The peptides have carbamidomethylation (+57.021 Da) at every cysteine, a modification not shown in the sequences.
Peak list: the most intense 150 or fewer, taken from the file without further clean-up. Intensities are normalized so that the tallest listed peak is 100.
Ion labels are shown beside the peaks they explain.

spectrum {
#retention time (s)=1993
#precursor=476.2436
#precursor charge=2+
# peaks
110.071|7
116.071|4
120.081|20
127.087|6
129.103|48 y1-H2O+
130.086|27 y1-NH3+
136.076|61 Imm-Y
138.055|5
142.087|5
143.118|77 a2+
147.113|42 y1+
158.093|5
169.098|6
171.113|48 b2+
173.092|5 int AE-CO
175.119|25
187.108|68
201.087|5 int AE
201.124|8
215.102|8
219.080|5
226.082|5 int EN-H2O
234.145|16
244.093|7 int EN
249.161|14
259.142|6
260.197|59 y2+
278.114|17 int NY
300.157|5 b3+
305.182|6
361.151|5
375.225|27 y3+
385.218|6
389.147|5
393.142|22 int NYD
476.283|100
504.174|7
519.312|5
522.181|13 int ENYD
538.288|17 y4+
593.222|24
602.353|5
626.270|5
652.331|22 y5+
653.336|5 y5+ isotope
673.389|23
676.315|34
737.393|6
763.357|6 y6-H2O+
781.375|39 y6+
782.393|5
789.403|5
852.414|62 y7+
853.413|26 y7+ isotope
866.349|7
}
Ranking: {"VAENYDIK": "99%"}
Modifications: none; Monoisotopic mass: 950.4709 Da; Error: +1.8 ppm; Matched intensity: 59%; Backbone bonds with an ion: 7 of 7; Source protein: Thioredoxin domain-containing protein (LOC101262362, A0A3Q7ESL4); Position in protein: 137-144; Organism: Solanum lycopersicum; Precursor neutral mass: 950.473 Da; Stretches of unproven order: none

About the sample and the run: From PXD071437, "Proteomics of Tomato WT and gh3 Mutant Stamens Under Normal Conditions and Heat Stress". The sample material stems from Solanum lycopersicum. The peptides come from proteins digested with trypsin. Tandem mass spectra were obtained on Q Exactive.